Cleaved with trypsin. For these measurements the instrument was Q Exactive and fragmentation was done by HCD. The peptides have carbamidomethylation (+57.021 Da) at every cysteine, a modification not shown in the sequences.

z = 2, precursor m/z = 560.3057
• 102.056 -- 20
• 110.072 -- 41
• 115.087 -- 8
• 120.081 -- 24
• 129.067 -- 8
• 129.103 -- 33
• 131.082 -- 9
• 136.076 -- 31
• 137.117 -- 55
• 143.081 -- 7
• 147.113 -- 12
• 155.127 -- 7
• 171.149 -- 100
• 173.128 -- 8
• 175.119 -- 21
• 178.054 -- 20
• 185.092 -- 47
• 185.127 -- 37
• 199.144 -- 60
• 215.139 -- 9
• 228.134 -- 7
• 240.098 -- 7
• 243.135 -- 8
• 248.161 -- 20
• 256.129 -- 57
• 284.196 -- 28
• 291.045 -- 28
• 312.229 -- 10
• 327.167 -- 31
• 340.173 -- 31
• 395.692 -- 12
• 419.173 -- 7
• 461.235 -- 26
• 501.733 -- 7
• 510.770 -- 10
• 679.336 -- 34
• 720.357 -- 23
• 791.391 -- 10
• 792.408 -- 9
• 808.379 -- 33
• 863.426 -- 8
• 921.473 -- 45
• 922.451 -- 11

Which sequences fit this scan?
VVLEHEEVR(+10)
Assignment confidence: 0.99

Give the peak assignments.
171.149 -> a2, 199.144 -> b2, 921.473 -> y7, 110.072 -> immonium H, 185.127 -> y1, 679.336 -> y5, 808.379 -> y6, 340.173 -> y5++, 284.196 -> y2, 461.235 -> y7++, 102.056 -> immonium E, 395.692 -> y6-H2O++, 312.229 -> b3, 510.770 -> y8++, 215.139 -> int(LE-CO), 243.135 -> int(LE)